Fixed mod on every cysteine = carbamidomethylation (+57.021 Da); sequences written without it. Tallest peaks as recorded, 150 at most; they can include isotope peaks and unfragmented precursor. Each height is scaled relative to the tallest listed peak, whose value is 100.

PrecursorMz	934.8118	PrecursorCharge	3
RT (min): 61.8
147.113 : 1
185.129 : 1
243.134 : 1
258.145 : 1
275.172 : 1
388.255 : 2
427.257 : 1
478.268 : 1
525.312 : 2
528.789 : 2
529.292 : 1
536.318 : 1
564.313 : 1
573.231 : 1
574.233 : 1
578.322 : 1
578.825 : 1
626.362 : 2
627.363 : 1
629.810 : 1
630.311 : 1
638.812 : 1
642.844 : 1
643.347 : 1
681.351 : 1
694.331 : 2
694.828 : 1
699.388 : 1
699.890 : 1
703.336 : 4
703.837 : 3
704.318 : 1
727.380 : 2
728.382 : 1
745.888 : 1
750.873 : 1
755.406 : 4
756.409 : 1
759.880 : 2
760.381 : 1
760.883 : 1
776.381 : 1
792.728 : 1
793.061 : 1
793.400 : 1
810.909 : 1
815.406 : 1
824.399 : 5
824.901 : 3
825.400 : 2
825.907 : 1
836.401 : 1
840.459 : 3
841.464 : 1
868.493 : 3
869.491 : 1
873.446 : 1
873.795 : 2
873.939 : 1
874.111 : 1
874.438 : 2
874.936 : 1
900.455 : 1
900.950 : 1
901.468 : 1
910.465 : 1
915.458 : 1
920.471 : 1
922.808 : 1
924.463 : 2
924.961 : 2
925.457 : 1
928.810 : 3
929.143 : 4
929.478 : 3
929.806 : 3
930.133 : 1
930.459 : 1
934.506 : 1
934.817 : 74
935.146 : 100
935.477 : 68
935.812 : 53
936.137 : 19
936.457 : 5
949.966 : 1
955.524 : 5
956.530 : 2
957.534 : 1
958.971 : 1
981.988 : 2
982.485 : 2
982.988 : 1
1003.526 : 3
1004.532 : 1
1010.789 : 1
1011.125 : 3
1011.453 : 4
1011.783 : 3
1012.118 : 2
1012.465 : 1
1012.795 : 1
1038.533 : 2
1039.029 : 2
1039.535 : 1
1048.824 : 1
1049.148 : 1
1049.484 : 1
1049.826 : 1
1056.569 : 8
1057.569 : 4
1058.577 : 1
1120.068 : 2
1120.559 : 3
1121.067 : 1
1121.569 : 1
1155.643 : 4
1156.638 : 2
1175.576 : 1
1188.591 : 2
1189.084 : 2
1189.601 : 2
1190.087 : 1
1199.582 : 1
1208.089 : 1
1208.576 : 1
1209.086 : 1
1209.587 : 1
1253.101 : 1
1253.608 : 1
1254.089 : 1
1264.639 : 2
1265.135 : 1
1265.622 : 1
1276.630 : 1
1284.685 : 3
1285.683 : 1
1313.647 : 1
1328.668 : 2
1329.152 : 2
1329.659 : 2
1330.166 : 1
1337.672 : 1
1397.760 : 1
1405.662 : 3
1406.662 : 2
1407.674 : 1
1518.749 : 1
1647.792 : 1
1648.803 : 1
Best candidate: ALLEHYLYGDTELEVTSLETHLQK
Confidence: 99%
Mods: none | Share of listed intensity explained: 84% | Neutral mass: 2801.414 Da | Order taken from the database: A1-L2, G9-D10
Fragment matches: 147.113 is y1 | 275.172 is y2 | 388.255 is y3 | 525.312 is y4 | 626.362 is y5 | 755.406 is y6 | 868.493 is y7 | 955.524 is y8 | 478.268 is y8++ | 1056.569 is y9 | 528.789 is y9++ | 1155.643 is y10 | 578.322 is y10++ | 1284.685 is y11 | 642.844 is y11++ | 1397.760 is y12 | 699.388 is y12++ | 900.455 is y16++ | 981.988 is y17++ | 1038.533 is y18++ | 1120.068 is y19++ | 1188.591 is y20++ | 1253.101 is y21++ | 185.129 is b2 | 427.257 is b4 | 564.313 is b5 | 727.380 is b6 | 840.459 is b7 | 1003.526 is b8 | 1175.576 is b10 | 1276.630 is b11 | 638.812 is b11++ | 1405.662 is b12 | 703.336 is b12++ | 1518.749 is b13 | 759.880 is b13++ | 1647.792 is b14 | 824.399 is b14++ | 924.463 is b16++ | 1208.089 is b21++ | 1264.639 is b22++ | 1328.668 is b23++ | 258.145 is y2-NH3 | 629.810 is b11-H2O++ | 694.331 is b12-H2O++ | 750.873 is b13-H2O++ | 815.406 is b14-H2O++ | 915.458 is b16-H2O++ | 958.971 is b17-H2O++ | 536.318 is a5 | 928.810 is precursor-H2O+++ | 934.817 is precursor+++ | 243.134 is internal LE | 529.292 is y9++ M+1 | 578.825 is y10++ M+1 | 627.363 is y5 M+1 | 630.311 is b11-H2O++ M+1 | 643.347 is y11++ M+1 | 694.828 is b12-H2O++ M+1 | 699.890 is y12++ M+1 | 703.837 is b12++ M+1 | 728.382 is b6 M+1 | 756.409 is y6 M+1 | 760.381 is b13++ M+1 | 760.883 is b13++ M+2 | 824.901 is b14++ M+1 | 825.400 is b14++ M+2 | 825.907 is b14++ M+3 | 841.464 is b7 M+1 | 869.491 is y7 M+1 | 900.950 is y16++ M+1 | 924.961 is b16++ M+1 | 925.457 is b16++ M+2 | 929.143 is precursor-H2O+++ M+1 | 929.478 is precursor-H2O+++ M+2 | 929.806 is precursor-H2O+++ M+3 | 935.146 is precursor+++ M+1 | 935.477 is precursor+++ M+2 | 935.812 is precursor+++ M+3 | 956.530 is y8 M+1 | 957.534 is y8 M+2 | 982.485 is y17++ M+1 | 982.988 is y17++ M+2 | 1004.532 is b8 M+1 | 1039.029 is y18++ M+1 | 1039.535 is y18++ M+2 | 1057.569 is y9 M+1 | 1058.577 is y9 M+2 | 1156.638 is y10 M+1 | 1189.084 is y20++ M+1 | 1253.608 is y21++ M+1 | 1265.135 is b22++ M+1 | 1285.683 is y11 M+1 | 1406.662 is b12 M+1 | 1407.674 is b12 M+2 | 1648.803 is b14 M+1

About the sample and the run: The sample was prepared from Homo sapiens. Precursor fragmentation: HCD.